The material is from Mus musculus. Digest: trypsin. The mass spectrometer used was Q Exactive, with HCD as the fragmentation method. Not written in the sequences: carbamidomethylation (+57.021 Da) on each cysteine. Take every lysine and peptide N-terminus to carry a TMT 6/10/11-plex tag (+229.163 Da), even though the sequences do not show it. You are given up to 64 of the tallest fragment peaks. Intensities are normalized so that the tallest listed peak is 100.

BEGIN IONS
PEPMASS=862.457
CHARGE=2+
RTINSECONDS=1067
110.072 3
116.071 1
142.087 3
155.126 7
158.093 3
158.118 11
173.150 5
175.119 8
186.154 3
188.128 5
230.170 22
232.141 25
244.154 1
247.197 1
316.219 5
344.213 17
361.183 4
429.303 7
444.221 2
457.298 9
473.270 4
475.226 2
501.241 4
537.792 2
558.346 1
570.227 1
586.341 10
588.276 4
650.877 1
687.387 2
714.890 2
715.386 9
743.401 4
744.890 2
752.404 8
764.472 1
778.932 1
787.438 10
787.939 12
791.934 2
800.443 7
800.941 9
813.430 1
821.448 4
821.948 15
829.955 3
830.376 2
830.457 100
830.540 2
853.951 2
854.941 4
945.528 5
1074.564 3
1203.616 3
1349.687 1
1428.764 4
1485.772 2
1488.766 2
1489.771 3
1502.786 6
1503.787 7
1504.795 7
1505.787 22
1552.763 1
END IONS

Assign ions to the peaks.
m/z 830.457: parent-CH4SO^2+
m/z 232.141: y2
m/z 230.170: tag ion
m/z 344.213: b1
m/z 586.341: b3
m/z 715.386: b4
m/z 457.298: b2
m/z 175.119: y1
m/z 429.303: a2
m/z 945.528: y7-CH4SO
m/z 316.219: a1
m/z 588.276: y6-CH4SO
m/z 361.183: y3
m/z 501.241: y5-CH4SO
m/z 158.093: y1-NH3
m/z 1203.616: y9-CH4SO
m/z 853.951: parent-NH3^2+
m/z 687.387: a4
m/z 444.221: y4-CH4SO
m/z 558.346: a3

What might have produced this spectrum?
NIEEKSGM[Oxidation]EGR (near certain)

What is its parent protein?
Troponin I, fast skeletal muscle (Tnni2, P13412), residues 164 to 174.

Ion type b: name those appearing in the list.
b1, b2, b3 and b4.

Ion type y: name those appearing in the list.
y1, y2 and y3.